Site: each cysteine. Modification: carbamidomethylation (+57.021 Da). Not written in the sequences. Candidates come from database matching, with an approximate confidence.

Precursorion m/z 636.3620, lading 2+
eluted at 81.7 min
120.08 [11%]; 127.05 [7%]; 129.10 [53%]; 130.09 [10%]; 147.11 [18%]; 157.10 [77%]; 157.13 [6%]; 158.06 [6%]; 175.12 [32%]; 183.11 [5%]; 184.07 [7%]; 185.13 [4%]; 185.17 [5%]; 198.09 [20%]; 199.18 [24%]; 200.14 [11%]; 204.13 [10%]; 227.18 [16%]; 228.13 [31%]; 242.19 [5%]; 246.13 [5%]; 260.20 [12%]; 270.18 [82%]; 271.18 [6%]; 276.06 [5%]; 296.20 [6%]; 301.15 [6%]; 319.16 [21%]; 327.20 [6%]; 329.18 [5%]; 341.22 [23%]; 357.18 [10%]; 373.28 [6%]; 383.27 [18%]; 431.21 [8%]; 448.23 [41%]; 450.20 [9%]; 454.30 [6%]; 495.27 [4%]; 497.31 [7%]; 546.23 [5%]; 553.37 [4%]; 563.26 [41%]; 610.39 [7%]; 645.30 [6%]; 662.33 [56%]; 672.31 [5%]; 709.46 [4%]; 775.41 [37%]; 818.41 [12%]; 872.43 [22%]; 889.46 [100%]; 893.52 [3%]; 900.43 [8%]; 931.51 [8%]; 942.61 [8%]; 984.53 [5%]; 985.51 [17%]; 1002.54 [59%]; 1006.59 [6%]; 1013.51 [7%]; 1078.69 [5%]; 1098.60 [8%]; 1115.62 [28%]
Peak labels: 175.12 [y1]; 448.23 [y3]; 563.26 [y4]; 662.33 [y5]; 775.41 [y6]; 889.46 [y7]; 1002.54 [y8]; 1115.62 [y9]; 157.10 [b1]; 270.18 [b2]; 383.27 [b3]; 497.31 [b4]; 610.39 [b5]; 709.46 [b6]; 271.18 [y2-NH3]; 431.21 [y3-NH3]; 546.23 [y4-NH3]; 645.30 [y5-NH3]; 872.43 [y7-NH3]; 985.51 [y8-NH3]; 1098.60 [y9-NH3]; 129.10 [a1]; 242.19 [a2]; 199.18 [internal-LL-CO]; 200.14 [internal-LN-CO]; 227.18 [internal-LL]; 228.13 [internal-LN]; 276.06 [internal-DC]; 327.20 [internal-NLV]; 341.22 [internal-LLN]; 454.30 [internal-LLNL]
Likeliest peptide: [+43.0058]-LLLNLVDCIR [99%]
Molecular formula: C55H98N16O16S; Share of listed intensity explained: 76%; Source protein: Transformation/transcription domain-associated protein (TRRAP, Q9Y4A5); Species: Homo sapiens; Order not fixed by the main ion series: C8-I9

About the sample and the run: The origin of the sample is Homo sapiens. Recorded for this sample: clinical group: histologically normal; time: adult; material: CD4+ T cells; extract: basic reversed-phase peptide fractionation; method: basic reversed-phase fractionation, LTQ Orbitrap Elite; fraction: 03. The protease here was trypsin. Peptide fragmentation: HCD.